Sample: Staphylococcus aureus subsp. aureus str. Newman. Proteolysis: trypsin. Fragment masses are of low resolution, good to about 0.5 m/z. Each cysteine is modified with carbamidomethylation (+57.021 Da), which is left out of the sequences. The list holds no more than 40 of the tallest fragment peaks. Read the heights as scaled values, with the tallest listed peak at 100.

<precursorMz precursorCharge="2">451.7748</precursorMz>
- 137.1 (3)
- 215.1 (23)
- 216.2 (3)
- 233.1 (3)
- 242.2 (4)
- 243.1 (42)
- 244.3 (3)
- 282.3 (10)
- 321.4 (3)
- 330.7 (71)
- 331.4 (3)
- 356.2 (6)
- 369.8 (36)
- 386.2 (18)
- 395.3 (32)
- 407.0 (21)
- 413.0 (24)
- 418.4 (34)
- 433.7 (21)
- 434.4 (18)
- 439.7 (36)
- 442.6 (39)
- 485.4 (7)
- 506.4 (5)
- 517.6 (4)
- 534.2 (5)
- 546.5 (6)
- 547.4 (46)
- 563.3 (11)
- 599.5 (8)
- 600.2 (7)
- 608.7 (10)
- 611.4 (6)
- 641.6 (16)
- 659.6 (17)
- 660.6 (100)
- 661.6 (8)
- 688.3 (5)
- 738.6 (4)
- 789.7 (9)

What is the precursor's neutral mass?
The expression (m/z − 1.00728) × 2 evaluates to 901.535 Da.

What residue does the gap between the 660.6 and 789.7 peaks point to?
A difference of 129.1 is observed; it matches glutamate (E), residue mass 129.0.

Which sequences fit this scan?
{"IEIEK(+8.01)PR(+10.01)": "99%"}

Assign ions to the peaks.
215.1 [a2]; 243.1 [b2]; 282.3 [y2]; 330.7 [y5++]; 356.2 [b3]; 395.3 [y6++]; 418.4 [y3]; 442.6 [parent-H2O++]; 485.4 [b4]; 547.4 [y4]; 660.6 [y5]; 661.6 [y5 iso1]; 789.7 [y6]

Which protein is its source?
DNA-directed RNA polymerase subunit alpha (rpoA, A6QJ66), residues 2 to 8.